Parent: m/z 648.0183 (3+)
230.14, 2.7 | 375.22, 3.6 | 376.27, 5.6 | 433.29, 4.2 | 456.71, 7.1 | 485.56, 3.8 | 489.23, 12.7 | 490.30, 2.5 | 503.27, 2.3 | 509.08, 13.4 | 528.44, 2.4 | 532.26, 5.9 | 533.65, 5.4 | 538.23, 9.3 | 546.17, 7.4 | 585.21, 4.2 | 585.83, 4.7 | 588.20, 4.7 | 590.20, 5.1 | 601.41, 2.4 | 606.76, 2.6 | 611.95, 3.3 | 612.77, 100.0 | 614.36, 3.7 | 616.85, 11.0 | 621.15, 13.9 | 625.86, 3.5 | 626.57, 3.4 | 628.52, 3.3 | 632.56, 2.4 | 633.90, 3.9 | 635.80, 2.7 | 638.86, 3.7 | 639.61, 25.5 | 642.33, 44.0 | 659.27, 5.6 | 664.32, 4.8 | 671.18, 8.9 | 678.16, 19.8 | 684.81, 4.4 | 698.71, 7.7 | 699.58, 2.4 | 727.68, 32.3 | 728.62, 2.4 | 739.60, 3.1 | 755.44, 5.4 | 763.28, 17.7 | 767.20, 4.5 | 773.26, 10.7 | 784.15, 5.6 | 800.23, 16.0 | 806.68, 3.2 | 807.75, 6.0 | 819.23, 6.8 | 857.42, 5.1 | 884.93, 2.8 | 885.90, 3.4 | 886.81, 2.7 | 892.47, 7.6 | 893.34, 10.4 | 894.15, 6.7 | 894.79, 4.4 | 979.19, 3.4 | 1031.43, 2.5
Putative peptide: [+229.1629]-RVC[+57.0215]SYC[+57.0215]NNILGK[+229.1629]
Estimated confidence: very high, 99%
Modifications: a TMT 6/10/11-plex tag on the N-terminus, carbamidomethylation on C3, carbamidomethylation on C6 and a TMT 6/10/11-plex tag on K12; Calculated mass: 1941.0330 Da; Error: +0.0 ppm; Bonds covered: 3 of 11; Protein match: LIM domain only 7 (Lmo7, A0AAQ4VMW3); Protein's organism: Mus musculus; Measured neutral mass: 1941.033 Da; Residues the ladder does not order: R1-N7, L10-K12
Marked peaks: y3 546.17, y4 659.27, y5 773.26, b7 2+ 585.21, b9 2+ 698.71

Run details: Source species: Mus musculus. Digestion of the proteins employed trypsin. Frag. method: CID. MS2 resolution: low (0.5 m/z tolerance).